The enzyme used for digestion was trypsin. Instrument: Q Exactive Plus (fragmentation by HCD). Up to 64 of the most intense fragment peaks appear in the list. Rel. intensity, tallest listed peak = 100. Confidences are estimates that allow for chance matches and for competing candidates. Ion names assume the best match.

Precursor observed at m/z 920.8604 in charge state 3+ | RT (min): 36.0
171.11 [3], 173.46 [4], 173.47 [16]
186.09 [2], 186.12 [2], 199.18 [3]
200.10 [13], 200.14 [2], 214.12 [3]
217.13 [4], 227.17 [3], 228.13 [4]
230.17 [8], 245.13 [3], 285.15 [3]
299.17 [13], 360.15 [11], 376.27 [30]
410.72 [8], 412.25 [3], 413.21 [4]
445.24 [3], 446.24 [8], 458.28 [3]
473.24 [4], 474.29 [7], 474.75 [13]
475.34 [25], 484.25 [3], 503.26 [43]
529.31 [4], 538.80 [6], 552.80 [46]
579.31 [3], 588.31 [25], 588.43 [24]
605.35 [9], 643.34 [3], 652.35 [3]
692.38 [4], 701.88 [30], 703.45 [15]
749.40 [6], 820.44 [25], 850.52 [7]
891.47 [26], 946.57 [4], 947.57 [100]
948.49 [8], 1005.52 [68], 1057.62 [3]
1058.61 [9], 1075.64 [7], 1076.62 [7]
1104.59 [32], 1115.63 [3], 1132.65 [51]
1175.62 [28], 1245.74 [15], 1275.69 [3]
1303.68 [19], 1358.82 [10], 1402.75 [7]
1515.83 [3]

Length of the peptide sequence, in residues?
23 residues long.

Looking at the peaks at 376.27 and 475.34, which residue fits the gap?
The step is 99.07; valine (V) has residue mass 99.07 and matches it.

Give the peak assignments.
376.27 -> y1; 475.34 -> y2; 588.43 -> y3; 703.45 -> y4; 850.52 -> y5; 947.57 -> y6; 474.29 -> y6(2+); 1075.64 -> y7; 1132.65 -> y8; 1245.74 -> y9; 1358.82 -> y10; 458.28 -> b2; 605.35 -> b3; 692.38 -> b4; 749.40 -> b5; 820.44 -> b6; 891.47 -> b7; 948.49 -> b8; 1005.52 -> b9; 1104.59 -> b10; 1175.62 -> b11; 1303.68 -> b12; 1402.75 -> b13; 1515.83 -> b14; 1057.62 -> y7-H2O; 1058.61 -> y7-NH3; 529.31 -> y7-H2O(2+); 1115.63 -> y8-NH3; 1275.69 -> a12; 171.11 -> internal VA; 186.09 -> internal GQ; 199.18 -> internal LI-CO; 200.10 -> internal AQ; 200.14 -> internal QV-CO; 214.12 -> internal GGV; 217.13 -> internal PF-CO; 227.17 -> internal LI; 228.13 -> internal QV; 245.13 -> internal PF; 285.15 -> internal AGGV; 299.17 -> internal VAQ; 360.15 -> internal PFD; 412.25 -> internal AQVL; 473.24 -> internal PFDI; 230.17 -> whole tag

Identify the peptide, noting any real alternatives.
[TMT6plex]-DLFSGAAGGVAQVLIGQPFDIVK[TMT6plex] - almost certain, 99%

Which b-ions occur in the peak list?
b2, b3, b4, b5, b6, b7, b8, b9, b10, b11, b12, b13 and b14.

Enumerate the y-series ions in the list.
y1, y2, y3, y4, y5, y6, y7, y8, y9 and y10.